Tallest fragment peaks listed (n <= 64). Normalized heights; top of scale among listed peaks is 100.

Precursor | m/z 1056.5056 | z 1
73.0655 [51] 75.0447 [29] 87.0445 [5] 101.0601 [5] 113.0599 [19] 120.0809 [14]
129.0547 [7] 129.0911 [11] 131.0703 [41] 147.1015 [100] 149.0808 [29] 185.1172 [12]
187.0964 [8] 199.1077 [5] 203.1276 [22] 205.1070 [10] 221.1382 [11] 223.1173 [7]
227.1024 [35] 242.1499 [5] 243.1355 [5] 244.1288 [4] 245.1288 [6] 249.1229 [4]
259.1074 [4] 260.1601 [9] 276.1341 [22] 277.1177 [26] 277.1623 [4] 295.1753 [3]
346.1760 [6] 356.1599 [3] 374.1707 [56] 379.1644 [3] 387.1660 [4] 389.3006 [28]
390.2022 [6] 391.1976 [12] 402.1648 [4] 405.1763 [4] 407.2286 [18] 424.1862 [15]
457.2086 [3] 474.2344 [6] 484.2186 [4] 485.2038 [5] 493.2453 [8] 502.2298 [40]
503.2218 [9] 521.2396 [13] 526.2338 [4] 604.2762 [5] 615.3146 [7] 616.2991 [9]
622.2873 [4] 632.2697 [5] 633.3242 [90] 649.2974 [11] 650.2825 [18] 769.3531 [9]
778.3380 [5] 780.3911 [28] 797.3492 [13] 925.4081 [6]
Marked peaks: 633.3242 (y5) | 374.1707 (int. EFP) | 502.2298 (int. PEFQ) | 780.3911 (y6) | 277.1177 (b2) | 407.2286 (y3) | 650.2825 (b5) | 424.1862 (b3) | 120.0809 (Imm-F) | 797.3492 (b6) | 521.2396 (b4) | 616.2991 (y5-NH3) | 769.3531 (a6) | 260.1601 (y2) | 493.2453 (a4) | 615.3146 (y5-H2O) | 925.4081 (b7) | 242.1499 (y2-H2O) | 632.2697 (b5-H2O) | 622.2873 (a5) | 249.1229 (a2) | 405.1763 (int. EFQ) | 387.1660 (int. EFQ-H2O) | 356.1599 (int. EFP-H2O)
Proposed peptides: {"FEFPEFQL": "99%"}
Modified residues: none; Share of listed intensity explained: 42%; Bond coverage: 6 of 7; Source protein: Small ribosomal subunit protein eS7 (RPS7, P62081)

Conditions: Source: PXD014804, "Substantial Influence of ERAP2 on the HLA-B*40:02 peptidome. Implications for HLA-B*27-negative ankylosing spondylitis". Taxon: Homo sapiens. Sample details: strain: HMy2.C1R transfected with HLA-B*40:02; material: B lymphoblastoid cells; extract: HLA class I-bound peptides (W6/32 immunoaffinity, acid elution). The experiment did not involve protease digestion of the sample. Fragmentation by HCD; spectra measured on Q Exactive.